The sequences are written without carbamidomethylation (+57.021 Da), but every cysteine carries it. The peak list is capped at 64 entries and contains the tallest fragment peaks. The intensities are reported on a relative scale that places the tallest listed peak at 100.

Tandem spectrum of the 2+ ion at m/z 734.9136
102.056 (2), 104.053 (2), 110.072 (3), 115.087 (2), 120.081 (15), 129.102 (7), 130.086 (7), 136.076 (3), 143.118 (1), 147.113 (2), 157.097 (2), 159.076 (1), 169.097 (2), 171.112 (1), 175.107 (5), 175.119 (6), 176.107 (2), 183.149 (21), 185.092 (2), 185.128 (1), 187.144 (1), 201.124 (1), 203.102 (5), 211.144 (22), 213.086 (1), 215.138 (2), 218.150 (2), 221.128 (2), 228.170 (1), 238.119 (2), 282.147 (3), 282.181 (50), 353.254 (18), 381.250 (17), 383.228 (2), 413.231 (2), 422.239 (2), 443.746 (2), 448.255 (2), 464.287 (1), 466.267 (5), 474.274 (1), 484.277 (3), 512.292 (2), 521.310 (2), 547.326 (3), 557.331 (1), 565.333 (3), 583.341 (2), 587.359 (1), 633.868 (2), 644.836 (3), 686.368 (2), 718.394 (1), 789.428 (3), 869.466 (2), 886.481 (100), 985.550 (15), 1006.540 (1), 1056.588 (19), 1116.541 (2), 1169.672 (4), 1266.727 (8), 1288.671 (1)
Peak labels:
- 175.119: y1 +R
- 718.394: y6
- 789.428: y7 +A
- 886.481: y8 +P
- 443.746: y8^2
- 985.550: y9 +V
- 1056.588: y10 +A
- 1169.672: y11 +L
- 1266.727: y12 +P
- 633.868: y12^2
- 203.102: b2 +TT
- 484.277: b5 +PLA
- 583.341: b6 +V
- 185.092: b2-H2O
- 282.147: b3-H2O
- 466.267: b5-H2O
- 565.333: b6-H2O
- 175.107: a2
- 143.118: AV-CO internal
- 169.097: PA internal
- 171.112: AV internal
- 183.149: PL-CO internal
- 185.128: LA internal
- 211.144: PL internal
- 282.181: PLA internal
- 381.250: PLAV internal
- 383.228: TPLA internal
- 512.292: PAMLV internal
- 102.056: imm E
- 104.053: imm M
Interpretation: TTPLAVPAMLVAER
Estimated confidence: confident
Also possible: none in contention
PTMs: none; Cleavages seen: 8 of 13; From protein: Alpha-2-macroglobulin (MXAN_2974, Q1D840); Location: 956-969; Protein's organism: Myxococcus xanthus; Order not fixed by the main ion series: M9-E13
Probable second peptide in the scan: KVSEIELSDDVFGTEPNAHLFYEVAK/4 at m/z 735.12, with y1 147.113, y2 218.150, b2 228.170, b5 557.331, b6 686.368, y8 1006.540, b10 1116.541, y11 1288.671

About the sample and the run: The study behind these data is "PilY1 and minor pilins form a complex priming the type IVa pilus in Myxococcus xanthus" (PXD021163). The biological source of the sample is Myxococcus xanthus DK 1622. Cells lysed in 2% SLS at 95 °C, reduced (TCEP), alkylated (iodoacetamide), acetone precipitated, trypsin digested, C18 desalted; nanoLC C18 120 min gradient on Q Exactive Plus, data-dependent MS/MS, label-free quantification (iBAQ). Experimental condition: strain: DK1622 derivative. The proteins were cleaved with trypsin.